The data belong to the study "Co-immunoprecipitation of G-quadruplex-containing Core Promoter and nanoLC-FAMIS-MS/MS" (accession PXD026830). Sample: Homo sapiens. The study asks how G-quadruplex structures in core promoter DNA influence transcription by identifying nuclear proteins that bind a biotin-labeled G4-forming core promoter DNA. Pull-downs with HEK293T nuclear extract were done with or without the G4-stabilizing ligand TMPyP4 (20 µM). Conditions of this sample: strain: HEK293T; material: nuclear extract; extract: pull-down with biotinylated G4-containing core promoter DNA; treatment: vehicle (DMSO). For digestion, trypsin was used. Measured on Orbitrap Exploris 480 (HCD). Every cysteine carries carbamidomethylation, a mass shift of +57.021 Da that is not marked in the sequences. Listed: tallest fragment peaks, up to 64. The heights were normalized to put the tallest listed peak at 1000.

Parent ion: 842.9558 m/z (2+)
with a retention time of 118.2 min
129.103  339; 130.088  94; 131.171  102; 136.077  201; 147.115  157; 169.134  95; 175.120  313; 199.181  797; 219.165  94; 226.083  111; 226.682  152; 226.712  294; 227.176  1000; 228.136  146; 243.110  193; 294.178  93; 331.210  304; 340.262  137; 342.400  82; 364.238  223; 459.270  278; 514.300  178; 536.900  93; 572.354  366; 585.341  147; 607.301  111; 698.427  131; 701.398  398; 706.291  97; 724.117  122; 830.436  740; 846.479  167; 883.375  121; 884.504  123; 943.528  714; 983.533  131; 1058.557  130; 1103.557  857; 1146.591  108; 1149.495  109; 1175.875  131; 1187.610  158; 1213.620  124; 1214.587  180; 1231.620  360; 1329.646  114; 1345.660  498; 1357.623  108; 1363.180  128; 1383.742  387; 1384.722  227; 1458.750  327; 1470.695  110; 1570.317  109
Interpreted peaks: 175.12 = y1, 331.21 = y3, 459.27 = y4, 572.35 = y5, 701.40 = y6, 830.44 = y7, 943.53 = y8, 1103.56 = y9, 1231.62 = y10, 1345.66 = y11, 1458.75 = y12, 227.18 = b2, 340.26 = b3, 1213.62 = y10-H2O, 1214.59 = y10-NH3, 607.30 = y10-H2O++, 199.18 = a2, 228.14 = internal LN, 243.11 = internal NQ
Leading candidate: LLLNQCLEELQGVR
How sure: 0.99
Modified residues: only the fixed ones
Calculated monoisotopic mass: 1683.8978 Da
Precursor mass error: -0.4 ppm
Backbone bonds with an ion: 11 of 13
Organism: Homo sapiens
Order not shown by the fragments: G12-V13